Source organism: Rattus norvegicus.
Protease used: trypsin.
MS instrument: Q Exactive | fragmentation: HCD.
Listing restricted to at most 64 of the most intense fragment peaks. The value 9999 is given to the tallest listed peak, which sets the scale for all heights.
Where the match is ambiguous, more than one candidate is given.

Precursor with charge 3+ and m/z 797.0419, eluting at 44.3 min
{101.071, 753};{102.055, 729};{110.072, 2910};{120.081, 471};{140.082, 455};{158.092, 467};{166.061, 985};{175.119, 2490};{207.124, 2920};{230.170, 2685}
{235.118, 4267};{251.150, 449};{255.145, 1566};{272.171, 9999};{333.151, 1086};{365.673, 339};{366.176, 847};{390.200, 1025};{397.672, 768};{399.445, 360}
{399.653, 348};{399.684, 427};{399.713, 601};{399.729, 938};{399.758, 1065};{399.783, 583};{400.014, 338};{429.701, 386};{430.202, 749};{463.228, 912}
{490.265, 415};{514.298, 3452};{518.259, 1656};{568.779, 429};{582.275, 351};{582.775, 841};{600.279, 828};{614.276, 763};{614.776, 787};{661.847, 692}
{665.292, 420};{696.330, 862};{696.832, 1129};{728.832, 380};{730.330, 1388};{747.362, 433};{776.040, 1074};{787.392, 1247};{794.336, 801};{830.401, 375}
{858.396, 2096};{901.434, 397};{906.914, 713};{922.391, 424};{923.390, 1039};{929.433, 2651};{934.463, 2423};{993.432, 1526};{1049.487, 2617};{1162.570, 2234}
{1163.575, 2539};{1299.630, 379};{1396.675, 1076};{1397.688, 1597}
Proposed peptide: [TMT6plex]-C[Carbamidomethyl]QM[Oxidation]EQAPHLDFGTDLEPR - very strong
Modified residues: a TMT 6/10/11-plex tag on the N-terminus, carbamidomethylation on C1 and oxidation on M3; Theoretical neutral mass: 2388.1041 Da; Mass error: -0.1 ppm; Bond coverage: 14 of 17; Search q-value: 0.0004; From protein: Divergent protein kinase domain 1A (Dipk1a, B2RYE8); Residues: 114-131; Species: Rattus norvegicus; Residues the ladder does not order: G12-D14, L15-E16
Interpreted peaks:
272.171	y2
235.118	int PH
514.298	y4
207.124	int PH-CO
110.072	imm. H
230.170	whole tag
929.433	b6-CH4SO
1049.487	y9
1163.575	y10 M+1
175.119	y1
934.463	y8
1162.570	y10
858.396	b5-CH4SO
518.259	b2
1397.688	y12 M+1
255.145	y2-NH3
993.432	b6
787.392	y7
1396.675	y12
390.200	b1
463.228	int PHLD
366.176	int HLD
794.336	b4
614.776	b8^2 M+1
614.276	b8^2
101.071	imm. Q
102.055	imm. E
120.081	imm. F
158.092	y1-NH3
251.150	int HL
922.391	b5
665.292	b3
490.265	a2
1299.630	y11